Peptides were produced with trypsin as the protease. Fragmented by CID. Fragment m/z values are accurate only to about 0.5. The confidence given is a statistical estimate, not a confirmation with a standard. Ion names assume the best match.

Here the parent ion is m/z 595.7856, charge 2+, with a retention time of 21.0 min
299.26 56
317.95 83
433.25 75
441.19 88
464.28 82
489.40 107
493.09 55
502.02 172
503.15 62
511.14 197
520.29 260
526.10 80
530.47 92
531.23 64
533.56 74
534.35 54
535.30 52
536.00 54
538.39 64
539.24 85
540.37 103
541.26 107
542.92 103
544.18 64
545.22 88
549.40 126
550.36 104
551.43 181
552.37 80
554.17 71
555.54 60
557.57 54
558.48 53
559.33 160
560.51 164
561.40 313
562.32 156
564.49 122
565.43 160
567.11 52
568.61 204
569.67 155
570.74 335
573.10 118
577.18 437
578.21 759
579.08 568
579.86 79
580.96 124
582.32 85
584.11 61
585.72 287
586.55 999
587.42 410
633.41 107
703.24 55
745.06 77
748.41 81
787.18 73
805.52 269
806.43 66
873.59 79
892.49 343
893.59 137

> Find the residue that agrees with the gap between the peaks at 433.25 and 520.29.
A residue mass of 87.03, that of serine (S), matches the observed gap of 87.04.

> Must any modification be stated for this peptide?
None.

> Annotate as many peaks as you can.
433.25 (y4), 520.29 (y5 +S), 633.41 (y6 +I), 748.41 (y7 +D), 805.52 (y8 +G), 892.49 (y9 +S), 299.26 (b3 +LGQ), 873.59 (b9), 540.37 (b6-H2O), 541.26 (b6-NH3), 586.55 (precursor-H2O^2+), 806.43 (y8 iso1), 893.59 (y9 iso1)

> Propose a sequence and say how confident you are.
LGQSGDISDNGK, probability 99%

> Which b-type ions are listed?
b3 and b9.